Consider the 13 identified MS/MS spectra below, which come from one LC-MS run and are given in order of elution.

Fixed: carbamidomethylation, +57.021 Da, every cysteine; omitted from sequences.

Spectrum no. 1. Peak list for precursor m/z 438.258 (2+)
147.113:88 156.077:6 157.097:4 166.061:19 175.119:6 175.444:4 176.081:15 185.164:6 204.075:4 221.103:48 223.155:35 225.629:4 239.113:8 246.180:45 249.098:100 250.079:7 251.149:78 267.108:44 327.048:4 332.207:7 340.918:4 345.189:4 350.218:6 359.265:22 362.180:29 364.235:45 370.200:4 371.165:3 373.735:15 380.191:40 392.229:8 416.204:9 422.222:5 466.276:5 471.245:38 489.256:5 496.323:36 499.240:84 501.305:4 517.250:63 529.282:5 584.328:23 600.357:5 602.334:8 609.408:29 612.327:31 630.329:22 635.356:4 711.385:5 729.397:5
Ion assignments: 147.11 is y1, 223.16 is int HL-CO, 239.11 is a2, 246.18 is y2, 249.10 is b2-H2O, 251.15 is int HL, 267.11 is b2, 350.22 is int HIV, 359.27 is y3, 362.18 is b3-H2O, 364.24 is int LHI, 373.74 is y6^2, 380.19 is b3, 489.26 is a4, 496.32 is y4, 499.24 is b4-H2O, 517.25 is b4, 609.41 is y5, 612.33 is b5-H2O, 630.33 is b5, 711.39 is b6-H2O, 729.40 is b6
Ranking:
1. EHLHIVK (prob. 99%)
Share of listed intensity explained: 76%

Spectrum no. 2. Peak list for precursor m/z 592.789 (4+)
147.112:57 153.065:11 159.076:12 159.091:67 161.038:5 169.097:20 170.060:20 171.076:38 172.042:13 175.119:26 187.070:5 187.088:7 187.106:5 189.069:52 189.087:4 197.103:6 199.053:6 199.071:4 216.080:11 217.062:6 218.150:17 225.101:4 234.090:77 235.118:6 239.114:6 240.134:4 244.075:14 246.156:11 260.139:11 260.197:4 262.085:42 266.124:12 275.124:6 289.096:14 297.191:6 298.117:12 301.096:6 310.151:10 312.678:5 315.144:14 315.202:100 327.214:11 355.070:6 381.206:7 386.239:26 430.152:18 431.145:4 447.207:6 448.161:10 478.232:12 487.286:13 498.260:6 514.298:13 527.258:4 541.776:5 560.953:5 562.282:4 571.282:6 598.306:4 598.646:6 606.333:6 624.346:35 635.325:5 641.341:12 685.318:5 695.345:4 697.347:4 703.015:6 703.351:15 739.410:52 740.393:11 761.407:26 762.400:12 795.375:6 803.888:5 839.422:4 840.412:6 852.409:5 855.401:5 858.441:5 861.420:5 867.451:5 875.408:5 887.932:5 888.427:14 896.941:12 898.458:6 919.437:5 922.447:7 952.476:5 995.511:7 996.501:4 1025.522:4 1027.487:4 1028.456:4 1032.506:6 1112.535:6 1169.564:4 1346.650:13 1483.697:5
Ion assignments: 147.11 is y1, 159.08 is int AS, 159.09 is imm. W, 169.10 is int PA, 218.15 is y2, 234.09 is a2, 235.12 is int PH, 239.11 is int HT, 240.13 is int APA, 244.08 is b2-H2O, 262.09 is b2, 275.12 is int HH, 297.19 is y3-H2O, 310.15 is int HTA, 312.68 is y6^2, 315.14 is int WQ, 315.20 is y3, 327.21 is int LGR, 381.21 is y7^2, 386.24 is y4, 430.15 is b3-H2O, 447.21 is int HHTA, 448.16 is b3, 487.29 is y5, 498.26 is y9^2, 541.78 is y10^2, 598.31 is y17^3, 598.65 is y17^3+i, 606.33 is y6-H2O, 624.35 is y6, 685.32 is b18^3, 703.02 is y19^3, 761.41 is y7, 795.38 is b14-H2O^2, 840.41 is y16^2, 898.46 is y8, 952.48 is y18-NH3^2, 995.51 is y9
Ranking:
1. CTWQLGRPASESPHHHTAPAK (prob. 99%)
Share of listed intensity explained: 53%

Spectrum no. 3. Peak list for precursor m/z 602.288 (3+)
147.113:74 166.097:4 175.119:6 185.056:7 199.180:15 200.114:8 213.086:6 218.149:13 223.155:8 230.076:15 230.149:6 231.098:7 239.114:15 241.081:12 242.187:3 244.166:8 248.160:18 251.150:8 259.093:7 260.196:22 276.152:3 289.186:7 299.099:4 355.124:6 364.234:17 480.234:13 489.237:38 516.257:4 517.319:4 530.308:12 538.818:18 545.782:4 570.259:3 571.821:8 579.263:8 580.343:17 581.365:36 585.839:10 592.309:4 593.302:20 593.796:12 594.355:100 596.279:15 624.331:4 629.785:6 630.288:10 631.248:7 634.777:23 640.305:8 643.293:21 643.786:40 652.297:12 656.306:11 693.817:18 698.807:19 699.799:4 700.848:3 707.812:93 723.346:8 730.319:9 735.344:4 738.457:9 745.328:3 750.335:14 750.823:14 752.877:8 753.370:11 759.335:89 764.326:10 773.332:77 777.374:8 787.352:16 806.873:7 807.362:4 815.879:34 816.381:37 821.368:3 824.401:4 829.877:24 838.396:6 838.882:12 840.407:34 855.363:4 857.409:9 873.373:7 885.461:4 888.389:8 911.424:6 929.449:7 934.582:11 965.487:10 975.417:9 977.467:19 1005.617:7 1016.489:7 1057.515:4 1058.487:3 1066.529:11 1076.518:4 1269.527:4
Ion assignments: 147.11 is y1, 231.10 is a2, 241.08 is b2-H2O, 242.19 is y2-H2O, 259.09 is b2, 260.20 is y2, 516.26 is y12^3, 570.26 is b9-H2O^2, 579.26 is b9^2, 596.28 is p-H2O^3, 634.78 is b10-H2O^2, 643.79 is b10^2, 698.81 is b11-H2O^2, 700.85 is y11-NH3^2, 707.81 is b11^2, 764.33 is b12-H2O^2, 773.33 is b12^2, 777.37 is y6, 821.37 is b13-NH3^2, 829.88 is b13^2, 838.40 is y13^2, 1269.53 is b10-NH3
Ranking:
1. EEEEQRRAEEQMLK (prob. 99%)
Share of listed intensity explained: 32%
Further peaks fit a co-eluting peptide: LLHSENYVTK, 2+, precursor 602.32. Ions: 248.16 is y2, 364.23 is b3, 624.33 is y5, 840.41 is y7, 857.41 is b7, 977.47 is y8

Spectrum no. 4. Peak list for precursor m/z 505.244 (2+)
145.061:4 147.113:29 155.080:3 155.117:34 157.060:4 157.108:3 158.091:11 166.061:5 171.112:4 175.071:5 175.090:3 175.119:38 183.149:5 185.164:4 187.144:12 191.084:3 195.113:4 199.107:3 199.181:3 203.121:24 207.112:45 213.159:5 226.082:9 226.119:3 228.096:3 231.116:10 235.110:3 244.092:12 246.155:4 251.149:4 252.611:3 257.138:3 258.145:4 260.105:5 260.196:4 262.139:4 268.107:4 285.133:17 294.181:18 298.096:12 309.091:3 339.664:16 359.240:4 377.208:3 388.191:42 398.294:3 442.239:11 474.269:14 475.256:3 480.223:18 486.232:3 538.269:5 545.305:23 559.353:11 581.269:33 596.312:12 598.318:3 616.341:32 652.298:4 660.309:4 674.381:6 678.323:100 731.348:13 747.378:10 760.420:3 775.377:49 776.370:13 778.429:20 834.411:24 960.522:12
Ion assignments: 157.11 is y1-H2O, 158.09 is y1-NH3, 171.11 is int PT-CO, 175.12 is y1, 195.11 is int PP, 199.11 is int PT, 207.11 is a2, 235.11 is b2, 339.66 is y6^2, 388.19 is y7^2, 480.22 is y4, 581.27 is y5, 660.31 is y6-H2O, 678.32 is y6, 775.38 is y7
Ranking:
1. AYPPTSMSR (prob. 99%)
Share of listed intensity explained: 43%

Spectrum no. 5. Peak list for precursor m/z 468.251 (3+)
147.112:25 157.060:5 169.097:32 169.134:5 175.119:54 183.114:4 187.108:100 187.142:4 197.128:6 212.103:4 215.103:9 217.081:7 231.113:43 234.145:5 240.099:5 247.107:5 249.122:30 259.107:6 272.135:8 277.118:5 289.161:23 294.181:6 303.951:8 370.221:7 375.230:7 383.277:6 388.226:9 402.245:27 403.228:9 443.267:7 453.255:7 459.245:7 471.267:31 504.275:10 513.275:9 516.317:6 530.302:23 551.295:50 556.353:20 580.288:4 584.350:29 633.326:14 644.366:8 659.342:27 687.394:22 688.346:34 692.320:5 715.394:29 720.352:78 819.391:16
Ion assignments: 175.12 is y1, 370.22 is b3, 388.23 is y3, 453.26 is b4-H2O, 471.27 is b4, 551.30 is y4, 556.35 is a5, 584.35 is b5, 687.39 is a6, 688.35 is y5, 715.39 is b6, 819.39 is y6
Ranking:
1. RVNTLMHYNVR (prob. 98%)
Share of listed intensity explained: 34%

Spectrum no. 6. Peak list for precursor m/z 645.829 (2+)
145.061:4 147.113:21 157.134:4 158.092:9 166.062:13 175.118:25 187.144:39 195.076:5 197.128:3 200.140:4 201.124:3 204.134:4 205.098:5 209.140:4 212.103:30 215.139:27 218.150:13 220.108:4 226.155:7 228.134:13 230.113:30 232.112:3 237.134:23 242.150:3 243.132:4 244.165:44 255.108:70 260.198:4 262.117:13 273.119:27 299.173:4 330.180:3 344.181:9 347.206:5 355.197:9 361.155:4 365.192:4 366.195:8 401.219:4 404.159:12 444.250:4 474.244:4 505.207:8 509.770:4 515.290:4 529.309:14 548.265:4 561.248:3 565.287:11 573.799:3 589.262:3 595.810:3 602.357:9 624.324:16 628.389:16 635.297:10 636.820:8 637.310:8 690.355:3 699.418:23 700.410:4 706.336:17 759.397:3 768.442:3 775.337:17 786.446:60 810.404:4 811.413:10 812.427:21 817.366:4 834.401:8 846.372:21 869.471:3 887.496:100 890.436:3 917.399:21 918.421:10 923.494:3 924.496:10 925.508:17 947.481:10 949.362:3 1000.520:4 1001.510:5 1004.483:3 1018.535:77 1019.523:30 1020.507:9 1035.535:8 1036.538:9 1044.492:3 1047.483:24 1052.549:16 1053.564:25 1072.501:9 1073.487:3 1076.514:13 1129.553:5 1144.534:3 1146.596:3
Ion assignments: 147.11 is y1, 187.14 is a2, 197.13 is b2-H2O, 215.14 is b2, 344.18 is b3, 474.24 is y9^2, 548.27 is y5, 635.30 is y6, 636.82 is p-H2O^2, 637.31 is p-NH3^2, 706.34 is y7, 812.43 is b8-H2O, 817.37 is y8-NH3, 834.40 is y8, 947.48 is y9, 1076.51 is y10, 1144.53 is b11
Ranking:
1. TLELQASSAQDK (prob. 99%)
Share of listed intensity explained: 16%

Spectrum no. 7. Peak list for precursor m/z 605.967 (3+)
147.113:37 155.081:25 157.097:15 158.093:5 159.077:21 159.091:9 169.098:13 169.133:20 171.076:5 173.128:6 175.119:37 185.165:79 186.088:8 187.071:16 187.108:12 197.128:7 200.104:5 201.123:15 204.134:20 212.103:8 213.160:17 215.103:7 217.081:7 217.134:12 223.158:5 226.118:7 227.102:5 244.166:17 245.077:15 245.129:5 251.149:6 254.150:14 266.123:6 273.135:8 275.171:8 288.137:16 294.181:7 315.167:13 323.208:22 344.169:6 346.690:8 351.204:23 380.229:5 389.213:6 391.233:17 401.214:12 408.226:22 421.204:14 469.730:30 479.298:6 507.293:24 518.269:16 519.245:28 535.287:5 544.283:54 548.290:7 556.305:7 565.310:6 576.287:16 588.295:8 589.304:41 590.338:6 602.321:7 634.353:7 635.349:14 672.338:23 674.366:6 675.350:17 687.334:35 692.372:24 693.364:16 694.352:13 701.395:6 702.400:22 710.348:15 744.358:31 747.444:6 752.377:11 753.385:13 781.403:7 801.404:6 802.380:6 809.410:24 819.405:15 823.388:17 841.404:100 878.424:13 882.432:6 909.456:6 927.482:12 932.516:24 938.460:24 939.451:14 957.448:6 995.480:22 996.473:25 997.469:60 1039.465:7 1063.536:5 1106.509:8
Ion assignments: 147.11 is y1, 159.08 is a2, 187.07 is b2, 187.11 is y2-NH3, 204.13 is y2, 226.12 is int GPA, 254.15 is int GPV, 315.17 is y3-H2O, 344.17 is y7^2, 351.20 is int PGPV, 408.23 is int PGPVG, 421.20 is y9^2, 469.73 is y10^2, 507.29 is int PGPVGV, 519.25 is y5, 576.29 is b7-H2O, 675.35 is b8-H2O, 687.33 is y7, 693.36 is b8, 744.36 is y8, 823.39 is y9-H2O, 841.40 is y9, 878.42 is b10, 938.46 is y10, 995.48 is y11, 1106.51 is y12-NH3
Ranking:
1. GEPGPVGVQGPPGPAGEEGK (prob. 99%)
Share of listed intensity explained: 37%

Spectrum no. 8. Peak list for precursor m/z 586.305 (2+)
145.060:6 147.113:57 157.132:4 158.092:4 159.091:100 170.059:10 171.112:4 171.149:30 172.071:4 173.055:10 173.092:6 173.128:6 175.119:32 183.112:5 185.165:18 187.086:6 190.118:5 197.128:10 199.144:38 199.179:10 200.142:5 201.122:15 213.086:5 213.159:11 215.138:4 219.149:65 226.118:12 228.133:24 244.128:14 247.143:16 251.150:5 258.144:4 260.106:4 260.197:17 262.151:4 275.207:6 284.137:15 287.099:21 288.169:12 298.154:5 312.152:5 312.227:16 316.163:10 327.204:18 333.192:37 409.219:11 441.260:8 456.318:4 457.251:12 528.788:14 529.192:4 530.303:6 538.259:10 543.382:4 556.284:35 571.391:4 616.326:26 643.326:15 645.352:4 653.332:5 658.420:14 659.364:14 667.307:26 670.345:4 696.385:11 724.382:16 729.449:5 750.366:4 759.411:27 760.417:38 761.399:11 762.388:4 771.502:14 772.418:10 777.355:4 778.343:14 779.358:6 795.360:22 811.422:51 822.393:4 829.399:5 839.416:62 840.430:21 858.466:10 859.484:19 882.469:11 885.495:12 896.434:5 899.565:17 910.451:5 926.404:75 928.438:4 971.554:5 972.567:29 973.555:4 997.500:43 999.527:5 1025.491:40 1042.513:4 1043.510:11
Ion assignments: 145.06 is a2, 147.11 is y1, 159.09 is imm. W, 173.06 is b2, 287.10 is b3, 316.16 is y2-NH3, 333.19 is y2, 528.79 is y8^2, 556.28 is b5, 616.33 is y4, 653.33 is b6, 772.42 is y5, 811.42 is a7, 822.39 is b7-NH3, 839.42 is b7, 885.50 is y6, 997.50 is a8, 1025.49 is b8
Ranking:
1. DGNLRPWWK (prob. 99%)
Share of listed intensity explained: 35%

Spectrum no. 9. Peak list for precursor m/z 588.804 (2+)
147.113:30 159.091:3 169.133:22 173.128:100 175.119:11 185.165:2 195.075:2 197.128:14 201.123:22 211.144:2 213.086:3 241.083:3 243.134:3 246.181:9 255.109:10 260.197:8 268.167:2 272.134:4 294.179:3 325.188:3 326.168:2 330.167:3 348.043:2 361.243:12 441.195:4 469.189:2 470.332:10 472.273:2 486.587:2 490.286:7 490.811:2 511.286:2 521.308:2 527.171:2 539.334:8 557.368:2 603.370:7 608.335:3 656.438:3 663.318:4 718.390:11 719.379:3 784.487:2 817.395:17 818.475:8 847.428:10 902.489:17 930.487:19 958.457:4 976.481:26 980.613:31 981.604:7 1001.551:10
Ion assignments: 147.11 is y1, 173.13 is a2, 201.12 is b2, 243.13 is int LE, 260.20 is y2, 330.17 is b3, 361.24 is y3, 441.20 is b4-H2O, 472.27 is y4-H2O, 490.29 is y4, 603.37 is y5, 718.39 is y6, 976.48 is y8
Ranking:
1. SLEEDLETLK (prob. 99%)
Share of listed intensity explained: 47%

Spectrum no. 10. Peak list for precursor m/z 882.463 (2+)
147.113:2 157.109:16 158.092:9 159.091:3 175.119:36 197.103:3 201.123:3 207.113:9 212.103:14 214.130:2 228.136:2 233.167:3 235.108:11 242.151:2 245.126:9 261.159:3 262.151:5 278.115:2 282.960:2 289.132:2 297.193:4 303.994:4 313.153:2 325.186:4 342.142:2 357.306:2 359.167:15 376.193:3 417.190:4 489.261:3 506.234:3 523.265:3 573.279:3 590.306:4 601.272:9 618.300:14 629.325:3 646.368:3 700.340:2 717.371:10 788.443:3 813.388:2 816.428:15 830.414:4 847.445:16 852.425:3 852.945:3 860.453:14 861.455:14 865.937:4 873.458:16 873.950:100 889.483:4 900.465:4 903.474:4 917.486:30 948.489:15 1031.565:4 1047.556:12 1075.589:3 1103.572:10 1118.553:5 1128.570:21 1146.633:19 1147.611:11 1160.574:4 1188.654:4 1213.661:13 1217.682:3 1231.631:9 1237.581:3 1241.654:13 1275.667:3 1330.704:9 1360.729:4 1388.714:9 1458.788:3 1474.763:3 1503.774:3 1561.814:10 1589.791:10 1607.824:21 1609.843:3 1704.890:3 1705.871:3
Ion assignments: 157.11 is y1-H2O, 158.09 is y1-NH3, 175.12 is y1, 197.10 is b2-NH3, 201.12 is int VT, 212.10 is int PN, 214.13 is b2, 228.14 is int NI, 233.17 is int IF-CO, 245.13 is y2-NH3, 261.16 is int IF, 262.15 is y2, 313.15 is int TPN, 325.19 is int PNI, 359.17 is y3-NH3, 376.19 is y3, 489.26 is b4, 506.23 is y4-NH3, 523.27 is y4, 590.31 is a5, 601.27 is b5-NH3, 618.30 is b5, 629.33 is y11-H2O^2, 700.34 is b6-NH3, 717.37 is b6, 788.44 is a7, 816.43 is b7, 830.41 is y7-NH3, 847.45 is y7, 873.46 is p-H2O^2, 873.95 is p-NH3^2, 889.48 is a8, 900.47 is b8-NH3, 917.49 is b8, 948.49 is y8, 1047.56 is y9, 1128.57 is b10, 1146.63 is y10, 1213.66 is a11, 1241.65 is b11, 1275.67 is y11, 1360.73 is a12, 1388.71 is b12, 1561.81 is a14, 1589.79 is b14, 1607.82 is y14
Ranking:
1. RGFQEVVTPNIFNSR (prob. 99%)
Share of listed intensity explained: 74%
Further peaks fit a co-eluting peptide: RYNVLGAETVLNQMR, 2+, precursor 882.47. Ions: 646.37 is b5, 861.46 is y7, 903.47 is b8, 1330.70 is b12

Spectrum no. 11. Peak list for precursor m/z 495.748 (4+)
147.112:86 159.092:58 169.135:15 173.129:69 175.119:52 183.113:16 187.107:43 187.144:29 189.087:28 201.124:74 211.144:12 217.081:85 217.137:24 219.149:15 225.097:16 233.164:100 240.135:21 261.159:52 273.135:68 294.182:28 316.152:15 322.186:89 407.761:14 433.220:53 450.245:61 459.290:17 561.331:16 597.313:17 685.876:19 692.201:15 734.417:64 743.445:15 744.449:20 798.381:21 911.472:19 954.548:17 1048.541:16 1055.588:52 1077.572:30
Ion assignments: 159.09 is imm. W, 175.12 is y1, 233.16 is a2, 261.16 is b2, 322.19 is y2, 433.22 is y3-NH3, 450.25 is y3, 597.31 is y4, 798.38 is y6, 911.47 is y7, 1048.54 is y8
Ranking:
1. FINWFSHHLSNFQFR (prob. 99%)
Share of listed intensity explained: 37%

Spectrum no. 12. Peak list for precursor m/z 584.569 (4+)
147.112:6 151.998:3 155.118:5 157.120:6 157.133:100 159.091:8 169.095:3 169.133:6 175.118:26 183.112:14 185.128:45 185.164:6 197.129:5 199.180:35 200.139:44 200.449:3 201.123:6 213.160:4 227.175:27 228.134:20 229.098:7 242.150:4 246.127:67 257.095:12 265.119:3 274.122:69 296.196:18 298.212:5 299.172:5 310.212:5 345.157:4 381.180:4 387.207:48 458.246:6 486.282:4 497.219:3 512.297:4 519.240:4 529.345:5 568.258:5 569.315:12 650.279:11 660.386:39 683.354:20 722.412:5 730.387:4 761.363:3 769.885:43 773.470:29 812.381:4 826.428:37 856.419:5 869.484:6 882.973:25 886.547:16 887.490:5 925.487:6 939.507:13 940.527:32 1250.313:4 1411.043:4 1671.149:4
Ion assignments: 157.13 is a2, 175.12 is y1, 185.13 is b2, 228.13 is int LGG, 298.21 is b3, 387.21 is int ILC, 458.25 is b4, 512.30 is y4, 569.32 is y5, 683.35 is y6, 761.36 is y14-NH3^2, 769.89 is y14^2, 826.43 is y15^2, 882.97 is y16^2, 925.49 is y8, 939.51 is y17^2
Ranking:
1. AILCLLLGGVERDLENGSHIR (prob. 99%)
Share of listed intensity explained: 42%

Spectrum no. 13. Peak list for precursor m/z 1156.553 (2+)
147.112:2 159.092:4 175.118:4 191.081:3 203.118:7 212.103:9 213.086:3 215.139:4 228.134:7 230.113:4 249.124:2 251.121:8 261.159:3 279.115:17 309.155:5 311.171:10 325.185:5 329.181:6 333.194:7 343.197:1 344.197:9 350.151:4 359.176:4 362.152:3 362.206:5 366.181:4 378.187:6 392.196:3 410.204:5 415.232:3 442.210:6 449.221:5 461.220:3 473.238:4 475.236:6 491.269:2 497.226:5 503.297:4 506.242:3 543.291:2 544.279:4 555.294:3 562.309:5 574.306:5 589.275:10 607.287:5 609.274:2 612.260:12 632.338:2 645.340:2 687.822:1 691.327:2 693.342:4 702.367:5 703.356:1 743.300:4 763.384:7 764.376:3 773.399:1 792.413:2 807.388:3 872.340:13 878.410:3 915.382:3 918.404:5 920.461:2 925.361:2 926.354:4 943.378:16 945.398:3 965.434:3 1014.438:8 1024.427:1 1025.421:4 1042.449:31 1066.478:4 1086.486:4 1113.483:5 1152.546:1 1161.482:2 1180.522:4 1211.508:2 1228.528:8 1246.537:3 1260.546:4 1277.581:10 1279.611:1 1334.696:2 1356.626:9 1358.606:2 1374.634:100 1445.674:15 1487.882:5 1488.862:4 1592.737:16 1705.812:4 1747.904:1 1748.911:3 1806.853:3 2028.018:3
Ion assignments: 147.11 is y1, 159.09 is imm. W, 212.10 is int PN, 215.14 is int TI, 228.13 is int VQ, 230.11 is int QT, 251.12 is a2, 261.16 is int IF, 279.12 is b2, 309.16 is int PPN, 311.17 is int VQT-H2O, 325.19 is int QTI-H2O, 329.18 is int VQT, 333.19 is y2, 343.20 is int QTI, 344.20 is int TIF-H2O, 359.18 is int MVQ, 362.21 is int TIF, 378.19 is b3, 410.20 is int PPNT, 415.23 is y3-NH3, 503.30 is y4, 506.24 is b4, 589.28 is b5-H2O, 607.29 is b5, 612.26 is int PPNTSD, 632.34 is y5, 687.82 is y12^2, 702.37 is b6-H2O, 703.36 is b6-NH3, 763.38 is y6, 878.41 is y7, 920.46 is b8-H2O, 965.43 is y8, 1066.48 is y9, 1180.52 is y10, 1260.55 is y11-NH3, 1277.58 is y11, 1356.63 is y12-H2O, 1374.63 is y12, 1445.67 is y13, 1592.74 is y14, 1705.81 is y15, 1806.85 is y16
Ranking:
1. FMVQTIFAPPNTSDMEAVWK (prob. 99%)
Share of listed intensity explained: 60%

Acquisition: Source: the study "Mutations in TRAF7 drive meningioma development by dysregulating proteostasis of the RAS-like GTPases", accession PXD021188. Biological source: Homo sapiens. The sample: material: primary meningeal cells; extract: tryptic digest, total proteome. Cleavage enzyme: trypsin. The peptides were measured on Q Exactive HF.